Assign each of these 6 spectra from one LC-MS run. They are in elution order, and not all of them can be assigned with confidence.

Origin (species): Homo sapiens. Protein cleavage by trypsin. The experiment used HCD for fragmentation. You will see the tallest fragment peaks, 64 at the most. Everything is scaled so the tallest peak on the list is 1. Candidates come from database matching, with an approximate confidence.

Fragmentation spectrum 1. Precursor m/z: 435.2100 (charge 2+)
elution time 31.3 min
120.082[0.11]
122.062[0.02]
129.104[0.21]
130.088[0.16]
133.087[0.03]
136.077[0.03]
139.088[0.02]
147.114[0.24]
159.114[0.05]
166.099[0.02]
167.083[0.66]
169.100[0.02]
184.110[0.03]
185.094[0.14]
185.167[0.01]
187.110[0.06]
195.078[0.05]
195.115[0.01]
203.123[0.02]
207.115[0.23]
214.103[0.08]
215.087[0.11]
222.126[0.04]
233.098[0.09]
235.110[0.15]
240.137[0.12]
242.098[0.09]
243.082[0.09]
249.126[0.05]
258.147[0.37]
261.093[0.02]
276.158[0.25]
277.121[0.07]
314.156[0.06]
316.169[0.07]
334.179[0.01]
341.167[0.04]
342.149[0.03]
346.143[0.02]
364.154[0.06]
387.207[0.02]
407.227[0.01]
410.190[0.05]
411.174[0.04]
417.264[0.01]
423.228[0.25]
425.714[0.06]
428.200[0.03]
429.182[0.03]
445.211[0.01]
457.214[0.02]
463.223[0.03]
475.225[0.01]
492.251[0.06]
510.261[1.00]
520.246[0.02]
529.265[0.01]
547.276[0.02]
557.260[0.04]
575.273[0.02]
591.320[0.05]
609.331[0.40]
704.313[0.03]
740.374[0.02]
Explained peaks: 147.11 [y1], 276.16 [y2], 423.23 [y3], 510.26 [y4], 609.33 [y5], 740.37 [y6], 129.10 [y1-18], 130.09 [y1-17], 258.15 [y2-18], 492.25 [y4-18], 591.32 [y5-18], 242.10 [b2-18], 243.08 [b2-17], 341.17 [b3-18], 342.15 [b3-17], 428.20 [b4-18], 429.18 [b4-17], 575.27 [b5-18], 704.31 [b6-18], 425.71 [parent-18^2], 159.11 [int VS-28], 169.10 [int VS-18], 187.11 [int VS], 207.12 [int SF-28], 235.11 [int SF], 249.13 [int FE-28], 277.12 [int FE], 316.17 [int VSF-18], 334.18 [int VSF], 346.14 [int SFE-18], 364.15 [int SFE], 463.22 [int VSFE], 120.08 [imm(F)]
First choice: QMVSFEK isolated at M+1, probability 0.55; alternatively Q[+0.9840]MVSFEK, probability 0.35

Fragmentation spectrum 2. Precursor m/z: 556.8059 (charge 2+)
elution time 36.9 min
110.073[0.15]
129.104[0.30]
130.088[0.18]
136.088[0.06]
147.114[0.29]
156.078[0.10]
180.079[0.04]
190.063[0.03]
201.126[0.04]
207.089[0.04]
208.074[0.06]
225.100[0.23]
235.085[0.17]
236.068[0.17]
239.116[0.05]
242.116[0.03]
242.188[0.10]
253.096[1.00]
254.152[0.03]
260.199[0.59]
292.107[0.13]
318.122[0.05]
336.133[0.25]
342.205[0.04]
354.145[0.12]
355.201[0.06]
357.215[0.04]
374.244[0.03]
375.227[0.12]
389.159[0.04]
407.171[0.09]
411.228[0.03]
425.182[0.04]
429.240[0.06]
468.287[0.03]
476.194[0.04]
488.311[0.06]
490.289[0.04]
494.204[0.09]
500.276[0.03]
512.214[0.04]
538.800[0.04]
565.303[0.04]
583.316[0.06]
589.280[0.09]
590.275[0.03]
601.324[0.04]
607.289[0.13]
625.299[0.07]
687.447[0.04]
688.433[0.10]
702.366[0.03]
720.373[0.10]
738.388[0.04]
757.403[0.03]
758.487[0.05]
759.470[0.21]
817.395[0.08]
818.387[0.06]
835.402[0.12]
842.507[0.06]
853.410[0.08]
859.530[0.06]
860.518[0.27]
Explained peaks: 147.11 [y1], 260.20 [y2], 375.23 [y3], 488.31 [y4], 688.43 [y6], 759.47 [y7], 860.52 [y8], 253.10 [b2], 354.15 [b3], 425.18 [b4], 512.21 [b5], 625.30 [b6], 738.39 [b7], 853.41 [b8], 129.10 [y1-18], 130.09 [y1-17], 242.19 [y2-18], 357.22 [y3-18], 842.51 [y8-18], 490.29 [y9-18^2], 235.09 [b2-18], 336.13 [b3-18], 407.17 [b4-18], 494.20 [b5-18], 607.29 [b6-18], 720.37 [b7-18], 835.40 [b8-18], 225.10 [a2], 201.13 [int SL], 239.12 [int HT], 342.21 [int LLN[+0.9840]], 429.24 [int SLLN[+0.9840]], 110.07 [imm(H)]
First choice: DHTASLLN[+0.9840]LK, probability 0.99
Matched intensity: 76%

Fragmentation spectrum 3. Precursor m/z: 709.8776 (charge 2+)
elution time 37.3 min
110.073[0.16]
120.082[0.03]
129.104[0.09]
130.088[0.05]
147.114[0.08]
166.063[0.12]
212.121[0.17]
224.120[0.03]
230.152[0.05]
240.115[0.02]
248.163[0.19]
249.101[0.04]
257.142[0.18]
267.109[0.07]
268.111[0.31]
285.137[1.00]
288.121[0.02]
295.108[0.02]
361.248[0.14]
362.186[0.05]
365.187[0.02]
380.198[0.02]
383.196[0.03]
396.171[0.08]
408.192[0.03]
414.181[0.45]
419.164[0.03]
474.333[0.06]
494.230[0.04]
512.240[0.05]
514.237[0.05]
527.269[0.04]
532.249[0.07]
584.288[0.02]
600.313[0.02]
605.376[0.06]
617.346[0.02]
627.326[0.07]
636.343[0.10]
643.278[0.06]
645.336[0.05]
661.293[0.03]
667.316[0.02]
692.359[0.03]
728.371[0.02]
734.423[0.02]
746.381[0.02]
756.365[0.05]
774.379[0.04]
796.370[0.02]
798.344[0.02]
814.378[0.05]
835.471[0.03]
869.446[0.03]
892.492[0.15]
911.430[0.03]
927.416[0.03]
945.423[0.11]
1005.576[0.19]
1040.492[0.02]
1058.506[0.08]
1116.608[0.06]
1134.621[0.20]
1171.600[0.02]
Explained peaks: 147.11 [y1], 248.16 [y2], 361.25 [y3], 474.33 [y4], 605.38 [y5], 734.42 [y6], 835.47 [y7], 892.49 [y8], 1005.58 [y9], 1134.62 [y10], 636.34 [y11^2], 285.14 [b2], 414.18 [b3], 527.27 [b4], 584.29 [b5], 814.38 [b7], 945.42 [b8], 1058.51 [b9], 1171.60 [b10], 129.10 [y1-18], 130.09 [y1-17], 230.15 [y2-18], 1116.61 [y10-18], 396.17 [b3-18], 796.37 [b7-18], 927.42 [b8-18], 1040.49 [b9-18], 257.14 [a2], 288.12 [int GTE], 362.19 [int HEL-18], 380.20 [int HEL], 419.16 [int GTEM], 110.07 [imm(H)], 120.08 [imm(F)]
First choice: FHELGTEMIITK, probability 0.65; alternatively FHEIGTEMIITK, probability 0.30

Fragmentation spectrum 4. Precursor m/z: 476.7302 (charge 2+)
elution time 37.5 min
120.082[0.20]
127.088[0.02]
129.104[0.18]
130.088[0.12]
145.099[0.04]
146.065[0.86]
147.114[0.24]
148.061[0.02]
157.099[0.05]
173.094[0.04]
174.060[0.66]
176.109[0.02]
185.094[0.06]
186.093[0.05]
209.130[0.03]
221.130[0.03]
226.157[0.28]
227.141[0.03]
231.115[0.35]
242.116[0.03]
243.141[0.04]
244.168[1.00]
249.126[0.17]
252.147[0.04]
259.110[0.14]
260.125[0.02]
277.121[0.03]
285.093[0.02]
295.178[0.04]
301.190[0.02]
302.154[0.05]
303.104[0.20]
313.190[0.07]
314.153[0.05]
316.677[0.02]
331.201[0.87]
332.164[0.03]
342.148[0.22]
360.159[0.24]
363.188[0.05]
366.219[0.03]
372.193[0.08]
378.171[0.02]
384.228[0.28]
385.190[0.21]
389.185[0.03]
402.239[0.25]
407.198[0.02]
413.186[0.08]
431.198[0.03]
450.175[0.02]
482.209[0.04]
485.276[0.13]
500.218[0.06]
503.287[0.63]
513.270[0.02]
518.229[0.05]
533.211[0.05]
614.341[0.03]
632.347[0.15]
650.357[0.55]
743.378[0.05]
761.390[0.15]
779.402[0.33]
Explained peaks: 147.11 [y1], 244.17 [y2], 331.20 [y3], 402.24 [y4], 503.29 [y5], 252.15 [y5^2], 650.36 [y6], 779.40 [y7], 174.06 [b1], 303.10 [b2], 450.18 [b3], 129.10 [y1-18], 130.09 [y1-17], 226.16 [y2-18], 227.14 [y2-17], 313.19 [y3-18], 384.23 [y4-18], 485.28 [y5-18], 243.14 [y5-18^2], 632.35 [y6-18], 316.68 [y6-18^2], 761.39 [y7-18], 285.09 [b2-18], 533.21 [b4-18], 146.07 [a1], 145.10 [int TA-28], 157.10 [int SP-28], 173.09 [int TA], 185.09 [int SP], 221.13 [int FT-28], 231.12 [int FT-18], 242.12 [int TAS-18], 249.13 [int FT], 259.11 [int EF-18], 260.13 [int TAS], 277.12 [int EF], 360.16 [int EFT-18], 378.17 [int EFT], 407.20 [int FTAS], 120.08 [imm(F)]
First choice: [+42.0106]-MEFTASPK, probability 0.99
Matched intensity: 87%

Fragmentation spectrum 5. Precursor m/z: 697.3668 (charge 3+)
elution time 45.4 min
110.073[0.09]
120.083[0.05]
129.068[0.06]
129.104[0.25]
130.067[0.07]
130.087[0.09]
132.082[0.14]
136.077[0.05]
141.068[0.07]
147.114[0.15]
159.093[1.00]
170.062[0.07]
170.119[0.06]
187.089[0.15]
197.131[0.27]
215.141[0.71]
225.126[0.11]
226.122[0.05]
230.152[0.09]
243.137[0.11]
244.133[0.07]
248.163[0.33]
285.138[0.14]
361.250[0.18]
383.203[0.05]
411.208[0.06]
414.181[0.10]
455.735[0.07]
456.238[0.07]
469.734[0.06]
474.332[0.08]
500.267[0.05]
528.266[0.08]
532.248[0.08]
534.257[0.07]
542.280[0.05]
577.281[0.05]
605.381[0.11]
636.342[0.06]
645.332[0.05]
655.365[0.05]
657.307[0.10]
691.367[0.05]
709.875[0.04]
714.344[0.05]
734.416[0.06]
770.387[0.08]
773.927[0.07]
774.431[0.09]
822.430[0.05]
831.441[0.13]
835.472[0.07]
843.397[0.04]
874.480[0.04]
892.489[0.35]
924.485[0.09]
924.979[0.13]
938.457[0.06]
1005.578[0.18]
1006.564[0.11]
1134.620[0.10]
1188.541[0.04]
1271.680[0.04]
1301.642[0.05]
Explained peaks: 147.11 [y1], 248.16 [y2], 361.25 [y3], 474.33 [y4], 605.38 [y5], 734.42 [y6], 835.47 [y7], 892.49 [y8], 1005.58 [y9], 1134.62 [y10], 1271.68 [y11], 636.34 [y11^2], 709.88 [y12^2], 773.93 [y13^2], 831.44 [y14^2], 924.49 [y15^2], 243.14 [b2], 129.10 [y1-18], 130.09 [y1-17], 230.15 [y2-18], 874.48 [y8-18], 822.43 [y14-18^2], 225.13 [b2-18], 411.21 [b3-18], 938.46 [b7-18], 469.73 [b7-18^2], 534.26 [b8-18^2], 215.14 [a2], 691.37 [parent-18^3], 244.13 [int DK], 285.14 [int FH], 414.18 [int FHE], 528.27 [int DKFH], 542.28 [int KFHE], 577.28 [int WDKF], 110.07 [imm(H)], 120.08 [imm(F)], 159.09 [imm(W)], 774.43 [y13^2 isotope], 924.98 [y15^2 isotope]
First choice: ELWDKFHELGTEMIITK, probability 0.90
Matched intensity: 75%

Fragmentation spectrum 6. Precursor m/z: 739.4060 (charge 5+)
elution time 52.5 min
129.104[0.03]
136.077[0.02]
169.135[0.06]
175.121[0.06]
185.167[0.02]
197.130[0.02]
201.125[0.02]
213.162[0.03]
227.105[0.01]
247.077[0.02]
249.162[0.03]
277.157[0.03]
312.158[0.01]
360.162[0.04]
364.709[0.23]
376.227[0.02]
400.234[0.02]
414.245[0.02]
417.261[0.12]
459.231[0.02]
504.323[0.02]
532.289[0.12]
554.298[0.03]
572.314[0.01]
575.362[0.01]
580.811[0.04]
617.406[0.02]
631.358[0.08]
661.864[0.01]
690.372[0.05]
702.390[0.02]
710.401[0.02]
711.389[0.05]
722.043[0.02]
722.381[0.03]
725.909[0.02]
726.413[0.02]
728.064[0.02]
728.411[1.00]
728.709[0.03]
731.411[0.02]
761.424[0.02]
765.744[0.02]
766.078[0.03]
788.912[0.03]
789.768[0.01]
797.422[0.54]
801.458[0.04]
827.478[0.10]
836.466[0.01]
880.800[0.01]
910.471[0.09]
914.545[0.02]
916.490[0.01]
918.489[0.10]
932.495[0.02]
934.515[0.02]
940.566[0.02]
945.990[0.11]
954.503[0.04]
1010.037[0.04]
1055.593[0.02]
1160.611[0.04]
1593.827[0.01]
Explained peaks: 175.12 [y1], 417.26 [y3], 532.29 [y4], 631.36 [y5], 728.41 [y6], 364.71 [y6^2], 827.48 [y7], 414.25 [y7^2], 940.57 [y8], 1055.59 [y9], 661.86 [b11^2], 690.37 [b12^2], 1593.83 [b14], 797.42 [b14^2], 910.47 [b16^2], 945.99 [b17^2], 1010.04 [b18^2], 765.74 [b20^3], 836.47 [b22^3], 918.49 [b24^3], 400.23 [y3-17], 710.40 [y6-18], 711.39 [y6-17], 788.91 [b14-17^2], 169.14 [int VP-28], 185.17 [int IV-28], 197.13 [int VP], 213.16 [int IV], 227.11 [int PE], 247.08 [int MD], 249.16 [int YI-28], 277.16 [int YI], 312.16 [int VDP], 360.16 [int LMD], 376.23 [int YIV], 459.23 [int VLMD], 504.32 [int KYIV], 554.30 [int PVDNK], 702.39 [int PEAKYI], 136.08 [imm(Y)], 766.08 [b20^3 isotope]
First choice: RMFPTIRVSFSGVDPEAKYIVLMDIVPVDNKR, probability 0.99
Matched intensity: 86%